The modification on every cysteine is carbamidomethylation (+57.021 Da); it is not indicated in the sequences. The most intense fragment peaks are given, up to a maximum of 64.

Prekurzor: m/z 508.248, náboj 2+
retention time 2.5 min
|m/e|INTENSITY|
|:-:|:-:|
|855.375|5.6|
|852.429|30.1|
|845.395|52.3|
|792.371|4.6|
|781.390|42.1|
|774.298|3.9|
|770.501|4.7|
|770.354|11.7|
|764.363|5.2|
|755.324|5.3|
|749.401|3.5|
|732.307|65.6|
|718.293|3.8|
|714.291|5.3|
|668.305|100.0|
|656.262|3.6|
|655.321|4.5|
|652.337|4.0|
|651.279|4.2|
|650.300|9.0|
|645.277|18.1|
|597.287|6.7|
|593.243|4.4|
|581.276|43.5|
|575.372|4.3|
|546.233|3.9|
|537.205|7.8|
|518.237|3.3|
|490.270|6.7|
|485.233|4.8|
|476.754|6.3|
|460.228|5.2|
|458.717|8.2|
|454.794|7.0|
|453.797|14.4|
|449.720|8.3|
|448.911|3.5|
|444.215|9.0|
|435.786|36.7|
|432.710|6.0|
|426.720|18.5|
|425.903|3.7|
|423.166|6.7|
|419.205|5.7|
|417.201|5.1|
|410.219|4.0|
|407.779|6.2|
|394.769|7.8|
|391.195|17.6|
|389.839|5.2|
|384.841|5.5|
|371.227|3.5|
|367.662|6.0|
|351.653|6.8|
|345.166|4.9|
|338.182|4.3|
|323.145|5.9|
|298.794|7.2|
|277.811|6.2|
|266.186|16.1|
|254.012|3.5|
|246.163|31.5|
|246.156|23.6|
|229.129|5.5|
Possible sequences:
* VALSHM(ox)DAR: 99%
Modified residues: oxidation on M6; Chemical formula: C41H70N14O14S; Matched intensity: 60%; Backbone bonds with an ion: 6 of 8; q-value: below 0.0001; Observed mass: 1014.481 Da
Peak assignments: 246.156 is y2; 645.277 is y5; 323.145 is y5(2+); 732.307 is y6; 845.395 is y7; 458.717 is y8(2+); 371.227 is b4; 655.321 is b6; 770.354 is b7; 229.129 is y2-NH3; 581.276 is y5-CH4SO; 668.305 is y6-CH4SO; 714.291 is y6-H2O; 781.390 is y7-CH4SO; 852.429 is y8-CH4SO; 426.720 is y8-CH4SO(2+); 449.720 is y8-H2O(2+); 266.186 is b3-H2O; 490.270 is b5-H2O; 338.182 is int. LSH

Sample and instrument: Sample: Bos taurus. Sample conditions: material: pool of 4 embryos; time: 8-12 cell stage. Proteolytic enzyme: trypsin. The experiment used timsTOF as its mass spectrometer.